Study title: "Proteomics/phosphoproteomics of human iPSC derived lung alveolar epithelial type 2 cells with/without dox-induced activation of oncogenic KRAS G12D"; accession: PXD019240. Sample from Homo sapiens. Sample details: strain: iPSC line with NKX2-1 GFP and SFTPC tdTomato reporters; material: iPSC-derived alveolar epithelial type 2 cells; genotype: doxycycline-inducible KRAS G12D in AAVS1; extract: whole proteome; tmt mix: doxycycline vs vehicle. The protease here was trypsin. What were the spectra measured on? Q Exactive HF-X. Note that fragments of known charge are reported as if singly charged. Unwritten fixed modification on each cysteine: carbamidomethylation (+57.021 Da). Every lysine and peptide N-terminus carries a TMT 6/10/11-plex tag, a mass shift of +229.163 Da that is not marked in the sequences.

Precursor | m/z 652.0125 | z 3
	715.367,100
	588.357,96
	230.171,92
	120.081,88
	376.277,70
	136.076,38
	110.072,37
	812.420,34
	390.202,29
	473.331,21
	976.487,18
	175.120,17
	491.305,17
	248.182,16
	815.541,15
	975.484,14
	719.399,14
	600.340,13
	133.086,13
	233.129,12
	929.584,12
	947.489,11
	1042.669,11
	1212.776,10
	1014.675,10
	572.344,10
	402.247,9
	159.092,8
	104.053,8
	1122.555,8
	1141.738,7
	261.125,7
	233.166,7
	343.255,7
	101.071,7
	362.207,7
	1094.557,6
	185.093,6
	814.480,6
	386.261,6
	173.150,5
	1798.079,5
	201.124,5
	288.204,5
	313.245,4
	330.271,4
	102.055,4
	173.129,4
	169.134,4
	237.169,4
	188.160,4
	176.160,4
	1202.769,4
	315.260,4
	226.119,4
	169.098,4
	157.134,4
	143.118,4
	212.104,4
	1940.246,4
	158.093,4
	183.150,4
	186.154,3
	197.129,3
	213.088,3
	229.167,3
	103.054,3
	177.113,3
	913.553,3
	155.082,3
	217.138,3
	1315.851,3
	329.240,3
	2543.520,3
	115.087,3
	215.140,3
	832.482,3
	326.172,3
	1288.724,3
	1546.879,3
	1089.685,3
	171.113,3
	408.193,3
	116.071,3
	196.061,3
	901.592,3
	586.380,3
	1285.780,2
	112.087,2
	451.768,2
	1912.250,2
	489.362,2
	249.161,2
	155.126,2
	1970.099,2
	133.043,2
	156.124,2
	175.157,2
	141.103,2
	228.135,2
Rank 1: CPLDPYFIMPDK
P(correct): 99%
Lower-ranked matches: none close
Modifications: only the fixed ones
Chemical formula: C85[13C]8H142N16[15N]2O23S2
Calculated mass: 1953.0146 Da
Intensity explained: 62%
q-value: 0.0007
Protein match: DNA replication licensing factor MCM5 (MCM5, P33992)
Residues: 207-218
Precursor neutral mass: 1953.016 Da
Annotated peaks:
mz,ion
104.05,immonium M
120.08,immonium F
133.04,immonium C(cam)
136.08,immonium Y
185.09,internal DP-CO
213.09,internal DP
230.17,whole tag
233.13,internal PY-CO
261.13,internal PY
326.17,internal PLD
362.21,a1
376.28,y1
390.20,b1
408.19,internal PYF
491.31,y2
572.34,a3
588.36,y3
600.34,b3
715.37,b4
719.40,y4
812.42,b5
832.48,y5
947.49,a6
975.48,b6
1094.56,a7
1122.56,b7